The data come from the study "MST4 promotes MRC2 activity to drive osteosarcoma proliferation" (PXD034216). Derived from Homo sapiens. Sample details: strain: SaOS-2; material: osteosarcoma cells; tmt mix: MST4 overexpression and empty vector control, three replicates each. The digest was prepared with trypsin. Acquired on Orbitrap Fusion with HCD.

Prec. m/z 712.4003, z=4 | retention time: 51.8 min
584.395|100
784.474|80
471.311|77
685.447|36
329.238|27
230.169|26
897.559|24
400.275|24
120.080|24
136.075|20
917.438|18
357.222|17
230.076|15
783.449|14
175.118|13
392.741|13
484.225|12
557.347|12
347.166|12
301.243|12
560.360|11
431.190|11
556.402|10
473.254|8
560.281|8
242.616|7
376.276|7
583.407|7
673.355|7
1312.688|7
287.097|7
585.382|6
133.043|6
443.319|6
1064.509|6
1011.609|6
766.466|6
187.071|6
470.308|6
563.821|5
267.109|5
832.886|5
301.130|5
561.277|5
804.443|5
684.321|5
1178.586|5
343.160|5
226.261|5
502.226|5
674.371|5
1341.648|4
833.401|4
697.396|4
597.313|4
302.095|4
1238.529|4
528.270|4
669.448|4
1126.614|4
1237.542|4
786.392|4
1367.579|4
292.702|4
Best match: [TMT6plex]-VLDPEVTQQTIELK[TMT6plex]EEC[Carbamidomethyl]K[TMT6plex]
P(correct): 90%
Mods: a TMT 6/10/11-plex tag on the N-terminus, a TMT 6/10/11-plex tag on K14, carbamidomethylation on C17 and a TMT 6/10/11-plex tag on K18; Error: +0.2 ppm; From protein: Intraflagellar transport protein 20 homolog (IFT20, Q8IY31); Location: 21-38; Taxon: Homo sapiens; Neutral mass: 2845.572 Da; Order not shown by the fragments: L2-D3, P4-E5, V6-Q9, T10-I11, E12-C17
Interpreted peaks:
584.395|100 [none]
784.474|80 [none]
471.311|77 [none]
685.447|36 [none]
329.238|27 [b1]
230.169|26 [whole tag]
897.559|24 [none]
400.275|24 [none]
120.080|24 [none]
136.075|20 [none]
917.438|18 [none]
357.222|17 [none]
230.076|15 [none]
783.449|14 [b5]
175.118|13 [none]
392.741|13 [none]
484.225|12 [none]
557.347|12 [b3]
347.166|12 [none]
301.243|12 [a1]
560.360|11 [none]
431.190|11 [none]
556.402|10 [none]
473.254|8 [none]
560.281|8 [none]
242.616|7 [none]
376.276|7 [y1]
583.407|7 [none]
673.355|7 [none]
1312.688|7 [none]
287.097|7 [none]
585.382|6 [none]
133.043|6 [imm(C(cam))]
443.319|6 [none]
1064.509|6 [none]
1011.609|6 [none]
766.466|6 [none]
187.071|6 [none]
470.308|6 [none]
563.821|5 [none]
267.109|5 [none]
832.886|5 [none]
301.130|5 [none]
561.277|5 [none]
804.443|5 [y9^2]
684.321|5 [none]
1178.586|5 [none]
343.160|5 [none]
226.261|5 [none]
502.226|5 [none]
674.371|5 [none]
1341.648|4 [none]
833.401|4 [none]
697.396|4 [y7^2]
597.313|4 [none]
302.095|4 [none]
1238.529|4 [none]
528.270|4 [none]
669.448|4 [none]
1126.614|4 [none]
1237.542|4 [none]
786.392|4 [none]
1367.579|4 [none]
292.702|4 [none]